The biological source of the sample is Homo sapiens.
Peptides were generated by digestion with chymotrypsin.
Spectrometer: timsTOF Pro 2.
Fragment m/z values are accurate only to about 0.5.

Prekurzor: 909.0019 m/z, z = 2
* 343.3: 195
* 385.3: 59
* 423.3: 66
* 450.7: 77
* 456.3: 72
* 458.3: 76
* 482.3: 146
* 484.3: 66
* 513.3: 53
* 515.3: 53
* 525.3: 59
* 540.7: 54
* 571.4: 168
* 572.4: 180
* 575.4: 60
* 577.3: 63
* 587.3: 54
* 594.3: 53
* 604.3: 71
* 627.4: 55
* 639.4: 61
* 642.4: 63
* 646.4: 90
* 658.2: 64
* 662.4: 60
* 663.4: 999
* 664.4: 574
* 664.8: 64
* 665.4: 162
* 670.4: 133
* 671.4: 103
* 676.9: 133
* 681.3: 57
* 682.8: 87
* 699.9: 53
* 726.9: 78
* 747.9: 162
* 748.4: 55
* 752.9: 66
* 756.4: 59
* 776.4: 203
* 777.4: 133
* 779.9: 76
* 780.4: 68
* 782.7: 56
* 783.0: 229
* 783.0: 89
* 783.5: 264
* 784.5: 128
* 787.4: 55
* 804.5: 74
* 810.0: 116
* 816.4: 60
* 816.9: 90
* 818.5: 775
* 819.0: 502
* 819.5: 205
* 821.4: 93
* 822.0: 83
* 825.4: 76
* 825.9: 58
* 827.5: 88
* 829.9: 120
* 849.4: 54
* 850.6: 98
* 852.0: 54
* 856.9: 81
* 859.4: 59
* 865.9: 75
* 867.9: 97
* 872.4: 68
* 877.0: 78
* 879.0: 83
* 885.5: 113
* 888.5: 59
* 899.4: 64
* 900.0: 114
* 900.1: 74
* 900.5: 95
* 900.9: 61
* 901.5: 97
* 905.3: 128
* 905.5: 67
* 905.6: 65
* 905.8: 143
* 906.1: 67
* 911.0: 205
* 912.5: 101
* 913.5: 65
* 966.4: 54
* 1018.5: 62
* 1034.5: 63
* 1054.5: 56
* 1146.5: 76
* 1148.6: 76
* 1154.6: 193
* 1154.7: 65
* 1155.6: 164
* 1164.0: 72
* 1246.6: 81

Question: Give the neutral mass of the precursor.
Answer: M = (m/z − 1.00728) × 2 = 1815.989 Da.

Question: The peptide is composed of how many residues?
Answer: The peptide is 16 residues long.

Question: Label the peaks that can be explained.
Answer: 663.4 is y6 | 776.4 is y7 | 905.5 is y8 | 1034.5 is y9 | 1246.6 is y11 | 343.3 is b3 | 456.3 is b4 | 571.4 is b5 | 670.4 is b6 | 783.5 is b7 | 912.5 is b8 | 1154.6 is b10 | 783.0 is b14²⁺ | 818.5 is b15²⁺ | 646.4 is y6-NH3 | 888.5 is y8-NH3 | 642.4 is a6 | 900.0 is parent-H2O²⁺ | 664.4 is y6 13C | 784.5 is b7 13C | 913.5 is b8 13C

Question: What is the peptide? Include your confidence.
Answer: {"TKILDVLEEIPKNAAY": 0.99}